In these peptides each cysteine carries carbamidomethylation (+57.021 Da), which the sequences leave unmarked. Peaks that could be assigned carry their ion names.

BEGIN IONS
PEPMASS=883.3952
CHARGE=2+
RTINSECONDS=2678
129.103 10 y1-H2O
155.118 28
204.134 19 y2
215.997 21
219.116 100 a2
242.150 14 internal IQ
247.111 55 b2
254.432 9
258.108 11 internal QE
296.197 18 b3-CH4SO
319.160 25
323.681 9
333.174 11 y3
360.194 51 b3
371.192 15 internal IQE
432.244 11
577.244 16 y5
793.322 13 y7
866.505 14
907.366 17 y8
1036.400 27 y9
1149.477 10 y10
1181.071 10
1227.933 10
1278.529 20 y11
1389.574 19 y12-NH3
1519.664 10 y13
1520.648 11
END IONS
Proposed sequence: M[+15.9949]VIQEIENSEDEEGK 99%
Chemical formula: C71H116N18O32S
Precursor error: +2.0 ppm
Bond coverage: 10 of 14
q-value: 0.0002
Taxon: Homo sapiens
Measured neutral mass: 1764.776 Da
Order not fixed by the main ion series: M1-V2, S9-E10, D11-E12, G14-K15

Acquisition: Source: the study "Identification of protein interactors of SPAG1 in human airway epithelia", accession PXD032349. Material from Homo sapiens was analysed. Proteins were digested with trypsin. Data were collected with HCD fragmentation on Q Exactive HF.